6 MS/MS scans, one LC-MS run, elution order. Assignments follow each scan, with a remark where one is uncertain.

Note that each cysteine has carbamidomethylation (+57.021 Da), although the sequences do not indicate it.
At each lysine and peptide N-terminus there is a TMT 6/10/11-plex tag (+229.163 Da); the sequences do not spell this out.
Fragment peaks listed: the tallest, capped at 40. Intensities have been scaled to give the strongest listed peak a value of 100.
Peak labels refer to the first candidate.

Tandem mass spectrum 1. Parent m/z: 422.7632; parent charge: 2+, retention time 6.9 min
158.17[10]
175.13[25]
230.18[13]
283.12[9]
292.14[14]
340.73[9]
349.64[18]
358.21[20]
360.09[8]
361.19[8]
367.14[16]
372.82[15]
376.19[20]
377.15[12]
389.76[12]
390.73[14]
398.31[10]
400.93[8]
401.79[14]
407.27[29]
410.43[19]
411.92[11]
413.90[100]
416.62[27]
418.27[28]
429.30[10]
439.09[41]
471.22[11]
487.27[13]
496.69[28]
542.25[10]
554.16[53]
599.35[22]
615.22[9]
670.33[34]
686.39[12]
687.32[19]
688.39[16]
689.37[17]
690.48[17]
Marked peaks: no ion series assigned
Proposed peptide: not identified

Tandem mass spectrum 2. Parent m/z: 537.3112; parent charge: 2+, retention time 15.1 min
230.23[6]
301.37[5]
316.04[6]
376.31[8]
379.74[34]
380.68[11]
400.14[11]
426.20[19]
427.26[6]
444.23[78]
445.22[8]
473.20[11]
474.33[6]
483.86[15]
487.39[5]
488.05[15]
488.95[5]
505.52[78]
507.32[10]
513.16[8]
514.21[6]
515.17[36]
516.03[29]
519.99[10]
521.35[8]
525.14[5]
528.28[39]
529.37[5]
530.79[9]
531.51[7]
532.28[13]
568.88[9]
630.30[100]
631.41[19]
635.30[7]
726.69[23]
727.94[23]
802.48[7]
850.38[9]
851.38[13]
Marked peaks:
  444.23 y4
  301.37 b1 +A
  515.17 b3 +LT
  630.30 b4 +D
  802.48 b6 +AT
  426.20 y4-H2O
  487.39 a3
  528.28 precursor-H2O^2
  445.22 y4 M+1
  631.41 b4 M+1
Proposed peptide: ALTDATPR
Confidence: very low
Could also be: none found

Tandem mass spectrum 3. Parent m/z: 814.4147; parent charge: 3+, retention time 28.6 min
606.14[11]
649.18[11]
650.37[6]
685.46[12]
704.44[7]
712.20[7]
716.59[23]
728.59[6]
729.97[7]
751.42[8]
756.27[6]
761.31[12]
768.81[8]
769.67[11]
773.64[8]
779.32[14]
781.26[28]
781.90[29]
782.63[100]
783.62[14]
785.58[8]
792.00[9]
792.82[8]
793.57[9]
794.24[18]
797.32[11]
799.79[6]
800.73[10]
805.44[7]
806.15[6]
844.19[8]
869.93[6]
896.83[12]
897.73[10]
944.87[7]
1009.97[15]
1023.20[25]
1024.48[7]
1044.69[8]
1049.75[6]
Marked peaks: no ion series assigned
Proposed peptide: none found

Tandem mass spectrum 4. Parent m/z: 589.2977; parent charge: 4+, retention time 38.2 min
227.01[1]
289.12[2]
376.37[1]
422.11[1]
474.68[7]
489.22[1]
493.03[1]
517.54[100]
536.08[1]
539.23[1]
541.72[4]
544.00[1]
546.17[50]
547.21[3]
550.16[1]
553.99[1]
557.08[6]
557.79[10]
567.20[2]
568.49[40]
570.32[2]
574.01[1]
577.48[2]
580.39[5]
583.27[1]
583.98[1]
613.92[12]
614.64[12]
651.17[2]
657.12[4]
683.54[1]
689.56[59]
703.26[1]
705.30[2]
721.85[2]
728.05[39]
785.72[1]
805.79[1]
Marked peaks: no ion series assigned
Proposed peptide: unidentified

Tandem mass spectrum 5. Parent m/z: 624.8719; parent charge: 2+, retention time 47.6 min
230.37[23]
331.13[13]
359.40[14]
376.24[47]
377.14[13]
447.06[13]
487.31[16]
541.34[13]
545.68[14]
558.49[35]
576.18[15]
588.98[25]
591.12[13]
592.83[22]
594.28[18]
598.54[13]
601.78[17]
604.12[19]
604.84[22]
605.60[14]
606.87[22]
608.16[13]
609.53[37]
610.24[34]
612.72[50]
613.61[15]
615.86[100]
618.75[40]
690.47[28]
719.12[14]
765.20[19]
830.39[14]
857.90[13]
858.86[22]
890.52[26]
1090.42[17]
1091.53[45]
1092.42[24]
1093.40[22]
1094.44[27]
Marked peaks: no ion series assigned
Proposed peptide: none found

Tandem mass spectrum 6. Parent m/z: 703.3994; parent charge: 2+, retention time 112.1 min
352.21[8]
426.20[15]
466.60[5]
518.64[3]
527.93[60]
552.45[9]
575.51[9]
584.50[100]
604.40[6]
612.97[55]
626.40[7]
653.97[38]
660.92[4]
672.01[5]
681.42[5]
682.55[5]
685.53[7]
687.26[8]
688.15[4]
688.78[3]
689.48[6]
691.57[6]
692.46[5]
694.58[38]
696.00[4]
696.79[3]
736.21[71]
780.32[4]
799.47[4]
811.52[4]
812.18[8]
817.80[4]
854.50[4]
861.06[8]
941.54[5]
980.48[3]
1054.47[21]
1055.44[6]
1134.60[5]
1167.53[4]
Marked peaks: no ion series assigned
Proposed peptide: unidentified

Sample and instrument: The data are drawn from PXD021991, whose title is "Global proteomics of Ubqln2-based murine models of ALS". The study covers Homo sapiens and Mus musculus. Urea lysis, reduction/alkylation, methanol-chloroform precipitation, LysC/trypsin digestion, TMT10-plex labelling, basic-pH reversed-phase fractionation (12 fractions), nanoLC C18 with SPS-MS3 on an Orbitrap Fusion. Sample details: material: hippocampus; tmt channels: Ubqln2 knockout and wild type littermates mixed; method: TMT10-plex SPS-MS3, Orbitrap Fusion; fraction: 1. The peptides come from proteins digested with trypsin. Tandem mass spectra were obtained by CID. Low-resolution MS/MS; allow 0.5 m/z on fragment masses.